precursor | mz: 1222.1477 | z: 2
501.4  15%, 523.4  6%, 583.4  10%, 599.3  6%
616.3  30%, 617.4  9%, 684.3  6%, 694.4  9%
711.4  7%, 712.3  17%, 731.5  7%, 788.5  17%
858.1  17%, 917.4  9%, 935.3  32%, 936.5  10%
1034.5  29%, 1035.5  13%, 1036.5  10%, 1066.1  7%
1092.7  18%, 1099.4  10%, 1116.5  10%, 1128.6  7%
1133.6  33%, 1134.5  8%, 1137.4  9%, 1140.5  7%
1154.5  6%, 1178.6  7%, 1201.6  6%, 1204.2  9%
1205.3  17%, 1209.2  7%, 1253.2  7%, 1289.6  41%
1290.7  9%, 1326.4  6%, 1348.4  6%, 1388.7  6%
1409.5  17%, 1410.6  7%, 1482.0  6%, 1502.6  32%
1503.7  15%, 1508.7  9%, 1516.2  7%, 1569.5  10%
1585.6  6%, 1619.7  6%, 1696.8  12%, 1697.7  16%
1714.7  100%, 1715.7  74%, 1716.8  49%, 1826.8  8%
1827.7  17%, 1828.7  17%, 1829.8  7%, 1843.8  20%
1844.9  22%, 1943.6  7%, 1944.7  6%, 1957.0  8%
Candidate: GMALNLEPDNVGVVVFGN[Deamidated]DKLIK, probability 98%
Share of listed intensity explained: 75%; Order not fixed by the main ion series: G1-N5, P8-D9, G12-V13, K20-K23
Fragment ions: 501.4 is y4, 599.3 is y5-NH3, 616.3 is y5, 617.4 is y5+i, 711.4 is b7-H2O, 712.3 is b7-NH3, 731.5 is y6, 788.5 is y7, 858.1 is y16(2+), 917.4 is y8-H2O, 935.3 is y8, 936.5 is y8+i, 1034.5 is y9, 1035.5 is y9+i, 1092.7 is y20(2+) or b21(2+), 1116.5 is y10-NH3, 1133.6 is y10, 1134.5 is y10+i, 1137.4 is b11-NH3, 1154.5 is b11, 1289.6 is y12, 1290.7 is y12+i, 1388.7 is y13, 1409.5 is b14, 1410.6 is b14+i, 1502.6 is y14, 1503.7 is y14+i, 1508.7 is b15, 1696.8 is y16-H2O, 1697.7 is y16-NH3, 1714.7 is y16, 1715.7 is y16+i, 1826.8 is y17-NH3, 1827.7 is b18, 1828.7 is b18+i, 1843.8 is y17, 1844.9 is y17+i, 1957.0 is y18

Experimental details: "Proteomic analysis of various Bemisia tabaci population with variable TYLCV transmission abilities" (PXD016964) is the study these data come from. The origin of the sample is Bemisia tabaci. Protease used: trypsin. Recorded on LTQ Orbitrap Velos. The fragment scans are low resolution (about ±0.5 m/z).